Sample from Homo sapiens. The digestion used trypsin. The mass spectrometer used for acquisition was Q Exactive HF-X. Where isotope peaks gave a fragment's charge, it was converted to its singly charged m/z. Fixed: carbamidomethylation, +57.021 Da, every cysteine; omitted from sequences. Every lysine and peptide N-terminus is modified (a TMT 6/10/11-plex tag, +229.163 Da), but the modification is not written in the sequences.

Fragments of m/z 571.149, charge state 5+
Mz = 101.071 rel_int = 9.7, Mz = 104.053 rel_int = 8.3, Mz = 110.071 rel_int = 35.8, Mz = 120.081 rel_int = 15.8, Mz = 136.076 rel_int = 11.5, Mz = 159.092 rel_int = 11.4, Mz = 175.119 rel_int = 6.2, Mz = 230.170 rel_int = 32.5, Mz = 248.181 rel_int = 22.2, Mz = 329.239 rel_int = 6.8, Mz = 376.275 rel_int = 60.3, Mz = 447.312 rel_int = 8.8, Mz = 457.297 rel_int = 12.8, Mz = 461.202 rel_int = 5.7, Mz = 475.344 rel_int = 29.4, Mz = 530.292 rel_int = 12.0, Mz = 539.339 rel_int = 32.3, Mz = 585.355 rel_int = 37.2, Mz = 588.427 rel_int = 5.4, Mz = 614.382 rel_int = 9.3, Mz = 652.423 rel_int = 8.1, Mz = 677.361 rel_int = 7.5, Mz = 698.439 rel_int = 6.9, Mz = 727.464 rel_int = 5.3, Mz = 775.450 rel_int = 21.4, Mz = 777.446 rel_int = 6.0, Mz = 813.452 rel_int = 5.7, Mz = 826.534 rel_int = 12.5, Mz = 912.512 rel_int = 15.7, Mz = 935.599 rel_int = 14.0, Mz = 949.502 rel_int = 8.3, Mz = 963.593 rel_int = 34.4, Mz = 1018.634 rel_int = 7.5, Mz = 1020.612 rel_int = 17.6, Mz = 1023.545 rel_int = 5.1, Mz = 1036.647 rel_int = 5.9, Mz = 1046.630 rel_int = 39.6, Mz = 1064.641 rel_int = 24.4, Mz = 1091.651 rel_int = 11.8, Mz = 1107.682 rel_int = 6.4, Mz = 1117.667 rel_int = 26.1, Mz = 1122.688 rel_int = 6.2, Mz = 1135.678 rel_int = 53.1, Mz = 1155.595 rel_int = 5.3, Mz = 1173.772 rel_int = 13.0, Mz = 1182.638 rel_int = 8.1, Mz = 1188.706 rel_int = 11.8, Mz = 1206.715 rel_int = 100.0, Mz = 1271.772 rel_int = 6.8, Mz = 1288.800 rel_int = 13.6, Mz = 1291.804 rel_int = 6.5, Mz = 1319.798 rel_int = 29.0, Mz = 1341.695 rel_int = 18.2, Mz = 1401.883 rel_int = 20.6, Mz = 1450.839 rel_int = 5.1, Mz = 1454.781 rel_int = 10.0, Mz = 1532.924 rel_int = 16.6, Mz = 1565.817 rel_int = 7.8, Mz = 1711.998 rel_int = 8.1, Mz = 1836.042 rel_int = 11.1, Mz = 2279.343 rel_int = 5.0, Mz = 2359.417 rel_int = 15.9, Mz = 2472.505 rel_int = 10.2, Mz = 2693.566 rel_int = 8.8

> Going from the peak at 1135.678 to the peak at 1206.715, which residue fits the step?
Difference 71.037, in line with alanine (A) (residue mass 71.037).

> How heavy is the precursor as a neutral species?
In daltons, 2850.709, from (m/z − 1.00728) × 5.

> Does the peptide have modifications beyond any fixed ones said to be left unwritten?
No modifications to list.

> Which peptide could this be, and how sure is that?
RLDLVHTAALMLDKNNLVK - 99%

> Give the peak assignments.
104.05 is imm. M, 110.07 is imm. H, 230.17 is tag ion, 376.28 is y1+, 475.34 is y2+, 588.43 is y3+, 614.38 is b3+, 727.46 is b4+, 826.53 is b5+, 935.60 is a6+, 963.59 is b6+, 1036.65 is a7+, 1046.63 is b7-H2O+, 1064.64 is b7+, 1107.68 is a8+, 1117.67 is b8-H2O+, 1135.68 is b8+, 1173.77 is y6+, 1188.71 is b9-H2O+, 1206.72 is b9+, 1271.77 is y7-NH3+, 1288.80 is y7+, 1291.80 is a10+, 1319.80 is b10+, 1401.88 is y8+, 1450.84 is b11+, 1532.92 is y9+